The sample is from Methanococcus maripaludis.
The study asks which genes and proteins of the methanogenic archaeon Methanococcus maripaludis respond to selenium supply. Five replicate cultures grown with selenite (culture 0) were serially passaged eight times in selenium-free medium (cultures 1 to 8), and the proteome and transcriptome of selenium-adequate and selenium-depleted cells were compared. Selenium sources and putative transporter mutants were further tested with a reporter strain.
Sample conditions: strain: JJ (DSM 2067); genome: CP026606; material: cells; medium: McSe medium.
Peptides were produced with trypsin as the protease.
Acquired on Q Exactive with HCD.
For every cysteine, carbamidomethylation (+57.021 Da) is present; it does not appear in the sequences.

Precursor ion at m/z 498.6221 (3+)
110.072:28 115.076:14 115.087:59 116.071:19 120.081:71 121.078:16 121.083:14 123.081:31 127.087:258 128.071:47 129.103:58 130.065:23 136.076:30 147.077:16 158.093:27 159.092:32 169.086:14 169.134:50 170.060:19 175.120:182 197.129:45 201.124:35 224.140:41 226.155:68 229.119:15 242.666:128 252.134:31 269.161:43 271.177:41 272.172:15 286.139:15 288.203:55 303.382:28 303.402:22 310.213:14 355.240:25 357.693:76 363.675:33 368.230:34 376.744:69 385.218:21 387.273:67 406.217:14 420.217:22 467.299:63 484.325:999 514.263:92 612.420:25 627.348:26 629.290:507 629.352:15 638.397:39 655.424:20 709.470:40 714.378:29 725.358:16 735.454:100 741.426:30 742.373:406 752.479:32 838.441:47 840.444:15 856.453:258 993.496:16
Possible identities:
1. DLREDLPK[Carbamyl]PVLR (prob. 90%)
Chemical formula: C65H112N20O20; Monoisotopic mass: 1492.8362 Da; Error: +5.5 ppm; Species: Methanococcus maripaludis; Measured neutral mass: 1492.844 Da; Order taken from the database: D1-L2
Assignments: y1-NH3 at 158.09, internal-PV-CO at 169.13, y1 at 175.12, internal-PV at 197.13, a2 at 201.12, b2 at 229.12, y4++ at 242.67, internal-PK[Carbamyl] at 269.16, y2-NH3 at 271.18, y2 at 288.20, internal-PVL at 310.21, y6-NH3++ at 368.23, y6++ at 376.74, b3 at 385.22, y3 at 387.27, b7++ at 420.22, y4-NH3 at 467.30, y4 at 484.33, b4 at 514.26, b5 at 629.29, y5-NH3 at 638.40, y5 at 655.42, a6 at 714.38, y6-NH3 at 735.45, b6 at 742.37, y6 at 752.48, b8-NH3 at 993.50